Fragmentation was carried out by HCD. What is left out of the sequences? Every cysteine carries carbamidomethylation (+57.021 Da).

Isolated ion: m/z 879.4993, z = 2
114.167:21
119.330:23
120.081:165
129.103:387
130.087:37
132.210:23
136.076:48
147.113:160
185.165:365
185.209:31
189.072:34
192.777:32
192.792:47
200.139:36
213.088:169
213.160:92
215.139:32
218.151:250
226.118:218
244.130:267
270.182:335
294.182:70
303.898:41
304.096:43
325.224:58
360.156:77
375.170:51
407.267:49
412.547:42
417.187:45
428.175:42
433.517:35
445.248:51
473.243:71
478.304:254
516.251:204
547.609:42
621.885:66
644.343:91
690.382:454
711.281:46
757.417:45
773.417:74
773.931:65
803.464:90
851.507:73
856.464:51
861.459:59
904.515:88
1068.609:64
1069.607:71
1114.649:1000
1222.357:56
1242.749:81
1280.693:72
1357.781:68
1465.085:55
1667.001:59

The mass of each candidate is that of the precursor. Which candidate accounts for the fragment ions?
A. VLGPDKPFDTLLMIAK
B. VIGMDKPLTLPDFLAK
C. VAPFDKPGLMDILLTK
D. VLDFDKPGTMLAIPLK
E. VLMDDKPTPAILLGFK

Choice B (VIGMDKPLTLPDFLAK).

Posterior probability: 99%
Fragment assignments: 147.113 -> y1 +K, 218.151 -> y2 +A, 478.304 -> y4 +FL, 690.382 -> y6 +PD, 803.464 -> y7 +L, 904.515 -> y8 +T, 1114.649 -> y10 +PL, 1242.749 -> y11 +K, 621.885 -> y11^2, 1357.781 -> y12 +D, 773.417 -> y14^2 +GM, 213.160 -> b2 +VI, 270.182 -> b3 +G, 516.251 -> b5 +MD, 644.343 -> b6 +K, 1068.609 -> b10, 1280.693 -> b12 +PD, 129.103 -> y1-H2O, 130.087 -> y1-NH3, 200.139 -> y2-H2O, 185.165 -> a2, 213.088 -> internal PD, 215.139 -> internal LT, 244.130 -> internal DK, 304.096 -> internal GMD, 360.156 -> internal PDF, 375.170 -> internal MDK, 473.243 -> internal LPDF, 120.081 -> F immonium, 1069.607 -> b10 13C